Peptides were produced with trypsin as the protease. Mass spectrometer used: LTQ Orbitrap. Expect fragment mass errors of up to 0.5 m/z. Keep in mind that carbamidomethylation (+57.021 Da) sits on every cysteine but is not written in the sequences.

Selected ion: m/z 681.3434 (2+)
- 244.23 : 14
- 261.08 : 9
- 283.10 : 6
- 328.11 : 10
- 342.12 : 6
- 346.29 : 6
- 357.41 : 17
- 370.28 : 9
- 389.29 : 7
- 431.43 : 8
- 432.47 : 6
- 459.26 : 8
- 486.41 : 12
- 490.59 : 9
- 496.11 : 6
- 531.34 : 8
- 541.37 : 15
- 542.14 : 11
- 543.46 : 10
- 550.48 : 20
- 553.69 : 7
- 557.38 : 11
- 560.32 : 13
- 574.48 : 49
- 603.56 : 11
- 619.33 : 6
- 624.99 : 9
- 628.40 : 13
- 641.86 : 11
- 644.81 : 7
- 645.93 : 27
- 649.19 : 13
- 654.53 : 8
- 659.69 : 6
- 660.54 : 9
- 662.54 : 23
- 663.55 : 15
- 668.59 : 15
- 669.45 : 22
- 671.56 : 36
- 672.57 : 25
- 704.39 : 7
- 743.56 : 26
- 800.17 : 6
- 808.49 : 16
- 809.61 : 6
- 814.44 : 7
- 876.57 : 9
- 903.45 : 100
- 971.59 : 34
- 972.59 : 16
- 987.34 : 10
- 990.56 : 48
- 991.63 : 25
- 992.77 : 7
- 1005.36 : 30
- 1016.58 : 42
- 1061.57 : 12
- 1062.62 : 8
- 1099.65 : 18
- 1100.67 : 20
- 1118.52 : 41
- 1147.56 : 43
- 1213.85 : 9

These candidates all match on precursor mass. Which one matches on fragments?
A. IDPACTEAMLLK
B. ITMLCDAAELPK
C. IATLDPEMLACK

B - ITMLCDAAELPK.

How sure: near certain, 99%
Fragment annotation: 244.23 -> y2, 357.41 -> y3, 486.41 -> y4, 557.38 -> y5, 628.40 -> y6, 743.56 -> y7, 903.45 -> y8, 1016.58 -> y9, 1147.56 -> y10, 574.48 -> y10++, 624.99 -> y11++, 346.29 -> b3, 459.26 -> b4, 619.33 -> b5, 876.57 -> b8, 1005.36 -> b9, 1118.52 -> b10, 328.11 -> b3-H2O, 431.43 -> a4